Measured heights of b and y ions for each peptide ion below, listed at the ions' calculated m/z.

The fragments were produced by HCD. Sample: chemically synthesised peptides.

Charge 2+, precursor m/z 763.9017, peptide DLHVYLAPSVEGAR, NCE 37
175.1190:28.8 (y1)
303.1775:15.6 (y3)
366.1772:100.0 (b3)
465.2456:22.2 (b4)
715.3734:30.0 (y7)
786.4105:27.8 (y8)
899.4945:25.7 (y9)
1062.5579:58.4 (y10)
1161.6262:28.3 (y11)

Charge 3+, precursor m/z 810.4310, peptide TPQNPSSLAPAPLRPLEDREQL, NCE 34
132.1019:10.7 (y1)
199.1077:11.6 (b2)
327.1663:5.3 (b3)
441.2092:11.4 (b4)
545.3042:16.6 (y4)
660.3311:6.9 (y5)
683.3779:5.2 (y11++)
767.4229:30.1 (y13++)
802.9414:18.5 (y14++)
859.4834:10.2 (y15++)
902.9995:13.4 (y16++)
946.5154:19.1 (y17++)
993.5000:8.9 (b10)
995.0418:100.0 (y18++)
999.5106:7.9 (y8)
1052.0632:23.2 (y19++)
1116.0925:12.4 (y20++)
1149.5955:6.9 (b21++)

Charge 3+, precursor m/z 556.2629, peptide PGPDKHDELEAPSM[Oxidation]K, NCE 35
147.1128:43.2 (y1)
155.0815:80.7 (b2)
239.6201:11.5 (y4++)
294.1482:20.5 (y2)
367.1612:40.9 (b4)
374.1747:39.6 (b7++)
381.1802:8.4 (y3)
438.6960:52.3 (b8++)
478.2330:100.0 (y4)
495.2380:75.4 (b9++)
518.2368:17.0 (y9++)
549.2701:53.5 (y5)
559.7593:42.5 (b10++)
586.7662:22.5 (y10++)
595.2778:64.0 (b11++)
650.8137:18.8 (y11++)
678.3127:38.9 (y6)
756.8536:43.2 (y13++)
785.3643:48.7 (y14++)
876.3846:13.5 (b8)
1035.4663:19.7 (y9)
1172.5253:11.4 (y10)

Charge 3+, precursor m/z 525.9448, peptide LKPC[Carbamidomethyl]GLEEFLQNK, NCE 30
131.0815:37.0 (y2++)
147.1128:80.7 (y1)
242.1863:44.5 (b2)
251.6528:13.1 (y4++)
261.1557:86.5 (y2)
325.1870:31.2 (y5++)
389.2143:56.9 (y3)
399.7126:11.5 (b7++)
502.2984:100.0 (y4)
556.2912:31.4 (b5)
619.2977:13.5 (y10++)
649.3668:94.9 (y5)
667.8241:74.8 (y11++)
669.3752:30.8 (b6)
731.8716:15.5 (y12++)
778.4094:89.7 (y6)
798.4178:21.9 (b7)
907.4520:32.0 (y7)
927.4604:37.8 (b8)
1074.5288:16.5 (b9)

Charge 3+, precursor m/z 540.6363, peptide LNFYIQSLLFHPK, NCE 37
147.1128:11.0 (y1)
228.1343:89.8 (b2)
244.1656:100.0 (y2)
264.6501:1.0 (y4++)
321.1921:3.3 (y5++)
375.2027:56.2 (b3)
377.7342:0.9 (y6++)
381.2245:50.3 (y3)
485.2794:1.7 (y8++)
528.2929:43.7 (y4)
538.2660:23.4 (b4)
541.8215:1.6 (y9++)
623.3531:5.2 (y10++)
641.3770:58.7 (y5)
651.3501:8.0 (b5)
754.4610:20.8 (y6)
779.4086:1.5 (b6)
841.4930:55.7 (y7)
866.4407:1.6 (b7)
969.5516:22.6 (y8)
979.5247:1.6 (b8)
1082.6357:16.6 (y9)
1092.6088:1.3 (b9)
1245.6990:5.0 (y10)

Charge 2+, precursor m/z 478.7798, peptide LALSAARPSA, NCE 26
177.0870:0.2 (y2)
185.1284:50.5 (b2)
274.1397:6.2 (y3)
286.6612:0.7 (y6++)
298.2125:9.9 (b3)
330.1772:1.4 (y7++)
385.2445:4.6 (b4)
386.7192:15.5 (y8++)
422.2378:0.4 (y9++)
430.2408:4.9 (y4)
434.2560:0.3 (b9++)
456.2816:1.3 (b5)
501.2780:24.3 (y5)
527.3188:0.4 (b6)
572.3151:41.2 (y6)
659.3471:100.0 (y7)
683.4199:6.8 (b7)
772.4312:62.7 (y8)
843.4683:18.6 (y9)

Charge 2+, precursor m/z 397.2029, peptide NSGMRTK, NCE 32
147.1128:9.9 (y1)
202.0822:17.0 (b2)
248.1605:4.7 (y2)
259.1037:2.2 (b3)
296.6654:8.4 (y5++)
340.1814:46.7 (y6++)
404.2616:9.9 (y3)
535.3021:16.3 (y4)
546.2453:1.4 (b5)
592.3235:100.0 (y5)
647.2930:1.9 (b6)
679.3556:65.0 (y6)

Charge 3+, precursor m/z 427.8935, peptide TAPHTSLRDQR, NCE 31
173.0921:17.1 (b2)
175.1190:19.1 (y1)
303.1775:55.5 (y2)
387.7145:6.5 (y6++)
438.2383:38.5 (y7++)
506.7678:60.2 (y8++)
508.2514:5.5 (b5)
554.2807:8.0 (b10++)
555.2941:100.0 (y9++)
590.8127:9.4 (y10++)

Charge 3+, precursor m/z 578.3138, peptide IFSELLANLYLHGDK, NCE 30
147.1128:28.2 (y1)
261.1598:57.5 (b2)
319.1612:17.3 (y3)
348.1918:8.2 (b3)
456.2201:23.7 (y4)
477.2344:14.4 (b4)
515.7695:8.6 (y9++)
569.3042:42.1 (y5)
572.3115:57.5 (y10++)
628.8535:25.0 (y11++)
703.4025:11.0 (b6)
732.3675:40.1 (y6)
736.8908:100.0 (y13++)
810.4250:58.1 (y14++)
845.4516:19.6 (y7)
959.4945:40.4 (y8)
1030.5316:36.6 (y9)
1143.6157:17.6 (y10)

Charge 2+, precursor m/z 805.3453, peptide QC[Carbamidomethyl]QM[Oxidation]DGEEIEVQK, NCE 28
147.1128:36.2 (y1)
275.1714:74.0 (y2)
289.0965:60.8 (b2)
374.2398:79.3 (y3)
417.1551:15.4 (b3)
503.2824:100.0 (y4)
616.3665:43.9 (y5)
661.3007:18.5 (y11++)
741.3160:62.7 (y12++)
745.4091:49.9 (y6)
874.4517:22.9 (y7)
931.4731:56.5 (y8)
1046.5000:89.3 (y9)
1193.5354:90.2 (y10)
1335.5192:18.7 (b11)

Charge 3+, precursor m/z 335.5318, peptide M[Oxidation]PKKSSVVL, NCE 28
132.1019:100.0 (y1)
231.1703:4.1 (y2)
245.0954:4.2 (b2)
373.1904:2.6 (b3)
387.7126:27.4 (b7++)
437.2468:8.2 (b8++)
501.2854:4.9 (b4)
588.3174:5.9 (b5)
675.3494:6.3 (b6)
774.4178:15.6 (b7)

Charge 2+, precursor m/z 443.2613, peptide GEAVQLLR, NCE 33
175.1190:23.6 (y1)
187.0713:75.2 (b2)
258.1085:46.4 (b3)
265.1765:2.2 (y4++)
288.2030:15.5 (y2)
314.7107:3.7 (y5++)
357.1768:2.7 (b4)
401.2871:32.1 (y3)
529.3456:100.0 (y4)
628.4141:48.2 (y5)
699.4512:83.8 (y6)

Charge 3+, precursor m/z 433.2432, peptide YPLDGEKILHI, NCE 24
132.1019:2.4 (y1)
248.1681:0.5 (y4++)
261.1234:2.9 (b2)
269.1608:3.8 (y2)
312.2156:0.9 (y5++)
374.2074:0.3 (b3)
382.2449:2.4 (y3)
405.2476:6.3 (y7++)
458.7424:0.3 (b8++)
462.7611:5.0 (y8++)
489.2344:1.7 (b4)
495.3289:2.3 (y4)
515.2844:0.8 (b9++)
519.3031:21.5 (y9++)
546.2559:0.3 (b5)
567.8295:100.0 (y10++)
583.8138:6.1 (b10++)
623.4239:1.2 (y5)
675.2985:0.7 (b6)
752.4665:0.2 (y6)
803.3934:0.5 (b7)
809.4880:1.7 (y7)
916.4775:0.2 (b8)
924.5149:4.6 (y8)
1037.5990:1.0 (y9)

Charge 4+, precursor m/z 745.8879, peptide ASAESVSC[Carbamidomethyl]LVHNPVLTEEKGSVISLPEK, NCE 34
147.1128:19.9 (y1)
159.0764:41.0 (b2)
187.1077:10.1 (y3++)
230.1135:6.6 (b3)
276.1554:6.8 (y2)
359.1561:6.9 (b4)
373.2082:100.0 (y3)
446.1881:1.5 (b5)
486.2922:8.5 (y4)
529.3162:9.4 (y10++)
545.2566:1.4 (b6)
573.3243:16.0 (y5)
593.8375:4.2 (y11++)
632.2886:1.1 (b7)
659.6932:2.6 (y18+++)
686.4083:10.2 (y6)
708.8827:10.2 (y13++)
730.4107:3.3 (y20+++)
765.4247:7.3 (y14++)
783.7543:4.5 (y21+++)
785.4767:3.7 (y7)
812.7650:16.8 (y22+++)
832.4197:2.6 (b24+++)
845.7878:6.3 (y23+++)
863.4853:9.6 (y16++)
872.5088:6.0 (y8)
874.7984:12.8 (y24+++)
917.8126:5.4 (y25+++)
920.5068:9.9 (y17++)
929.5302:24.6 (y9)
941.4916:6.0 (y26+++)
989.0362:13.8 (y18++)
1026.5070:4.7 (b19++)
1038.5704:5.0 (y19++)
1057.6252:6.0 (y10)
1098.5337:3.1 (b21++)
1186.6677:4.5 (y11)
1204.6100:2.3 (b23++)
1218.6438:5.2 (y22++)
1315.7103:3.2 (y12)
1416.7581:5.2 (y13)
1529.8422:3.4 (y14)
1725.9633:2.1 (y16)